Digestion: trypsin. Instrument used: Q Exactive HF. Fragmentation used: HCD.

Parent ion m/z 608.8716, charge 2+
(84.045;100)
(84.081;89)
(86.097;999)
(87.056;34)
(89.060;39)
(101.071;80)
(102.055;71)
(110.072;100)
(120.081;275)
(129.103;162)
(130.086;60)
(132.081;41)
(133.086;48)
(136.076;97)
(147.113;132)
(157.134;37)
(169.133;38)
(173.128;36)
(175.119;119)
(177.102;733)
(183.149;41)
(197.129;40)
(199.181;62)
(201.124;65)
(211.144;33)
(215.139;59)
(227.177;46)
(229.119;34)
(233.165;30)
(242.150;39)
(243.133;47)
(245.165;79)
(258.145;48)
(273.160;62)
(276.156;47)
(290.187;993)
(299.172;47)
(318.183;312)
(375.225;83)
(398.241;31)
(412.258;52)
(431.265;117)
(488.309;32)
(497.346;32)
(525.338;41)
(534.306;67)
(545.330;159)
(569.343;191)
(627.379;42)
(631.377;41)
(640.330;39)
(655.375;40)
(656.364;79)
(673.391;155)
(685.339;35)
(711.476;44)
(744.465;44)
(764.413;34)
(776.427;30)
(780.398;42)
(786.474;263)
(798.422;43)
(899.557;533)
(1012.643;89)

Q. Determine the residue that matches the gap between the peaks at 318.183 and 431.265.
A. The gap is 113.082, which matches leucine or isoleucine (L/I), residue mass 113.084.

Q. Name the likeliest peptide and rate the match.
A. [+57.0215]-FLLLQGLVEK
Estimated probability: 0.85
Not ruled out: n/a

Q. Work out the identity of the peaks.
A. imm(E-H2O) 84.045; imm(K-NH3) 84.081; imm(L/I) 86.097; imm(Q) 101.071; imm(E) 102.055; imm(F) 120.081; y(1)-H2O 129.103; y(1)-NH3 130.086; y(1) 147.113; a(1) 177.102; int. LL-CO 199.181; int. VE-CO 201.124; int. LL 227.177; int. VE 229.119; int. LQ 242.150; y(2)-H2O 258.145; y(2) 276.156; a(2) 290.187; int. LQG 299.172; b(2) 318.183; y(3) 375.225; int. QGLV 398.241; int. LLQG 412.258; b(3) 431.265; y(4) 488.309; y(5) 545.330; y(6)-NH3 656.364; y(6) 673.391; y(7) 786.474; y(8) 899.557; y(9) 1012.643

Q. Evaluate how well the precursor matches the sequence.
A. The calculated m/z equals 608.8686; accordingly, the error equals +4.9 ppm.